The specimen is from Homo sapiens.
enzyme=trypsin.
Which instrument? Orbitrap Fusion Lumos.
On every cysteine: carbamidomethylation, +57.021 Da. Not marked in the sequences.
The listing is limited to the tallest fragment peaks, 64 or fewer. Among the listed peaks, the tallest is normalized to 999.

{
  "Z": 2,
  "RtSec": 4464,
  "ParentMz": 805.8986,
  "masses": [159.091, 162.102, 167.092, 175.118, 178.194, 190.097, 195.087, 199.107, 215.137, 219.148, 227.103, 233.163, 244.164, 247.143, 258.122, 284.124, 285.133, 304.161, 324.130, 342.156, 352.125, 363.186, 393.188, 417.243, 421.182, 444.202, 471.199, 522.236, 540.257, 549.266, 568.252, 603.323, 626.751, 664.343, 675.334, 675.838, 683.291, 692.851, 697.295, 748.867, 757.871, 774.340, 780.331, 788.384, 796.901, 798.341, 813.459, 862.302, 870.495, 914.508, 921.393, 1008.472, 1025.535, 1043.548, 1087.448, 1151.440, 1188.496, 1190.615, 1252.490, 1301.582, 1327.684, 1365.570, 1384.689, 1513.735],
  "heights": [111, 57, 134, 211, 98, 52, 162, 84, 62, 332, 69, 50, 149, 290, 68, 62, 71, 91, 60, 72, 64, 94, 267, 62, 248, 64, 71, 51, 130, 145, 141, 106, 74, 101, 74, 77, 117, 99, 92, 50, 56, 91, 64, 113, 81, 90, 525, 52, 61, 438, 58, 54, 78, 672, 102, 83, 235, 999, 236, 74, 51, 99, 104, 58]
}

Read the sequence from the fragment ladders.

Precursor neutral mass is 1609.783 Da (m/z 805.8986, charge state 2+).

The y ions, taken from the C-terminus, build up from water plus a proton (19.018):
y1 175.118: +156.100 = R
y2 304.161: +129.043 = E
y3 417.243: +113.082 = L/I
y4 603.323: +186.080 = W
y6 813.459: +210.136 = a gap consistent with L/I + P
y7 914.508: +101.049 = T
y8 1043.548: +129.040 = E
y9 1190.615: +147.067 = F
y10 1327.684: +137.069 = H
y11 1384.689: +57.005 = G
y12 1513.735: +129.046 = E
The last y ion falls 97.05 short of MH+, which corresponds to P

The b ladder begins at 1.007 (a proton) and is read from the N-terminus:
b2 227.103: +226.096 = a gap consistent with E + P
b3 284.124: +57.021 = G
b4 421.182: +137.058 = H
b5 568.252: +147.070 = F
b6 697.295: +129.043 = E
b7 798.341: +101.046 = T
b9 1008.472: +210.131 = a gap consistent with L/I + P

Putting the steps together: PEGHFET[210.131]WLER. This is not a full sequence. L = Leu or Ile.

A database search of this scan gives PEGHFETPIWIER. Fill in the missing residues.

210.131 Da is PI, whose residues add up to 210.137.
Peptide mass: 1609.789 Da (calculated).

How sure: 99%
Assigned peaks: 159.091 is imm. W | 167.092 is GH-CO internal | 175.118 is y1 | 195.087 is GH internal | 199.107 is a2 | 227.103 is b2 | 284.124 is b3 | 285.133 is HF internal | 304.161 is y2 | 324.130 is EGH internal | 342.156 is GHF internal | 393.188 is a4 | 417.243 is y3 | 421.182 is b4 | 471.199 is EGHF internal | 540.257 is a5 | 568.252 is b5 | 603.323 is y4 | 664.343 is y10++ | 692.851 is y11++ | 697.295 is b6 | 748.867 is y12-NH3++ | 780.331 is b7-H2O | 796.901 is precursor-H2O++ | 798.341 is b7 | 813.459 is y6 | 914.508 is y7 | 1008.472 is b9 | 1025.535 is y8-H2O | 1043.548 is y8 | 1190.615 is y9 | 1327.684 is y10 | 1384.689 is y11 | 1513.735 is y12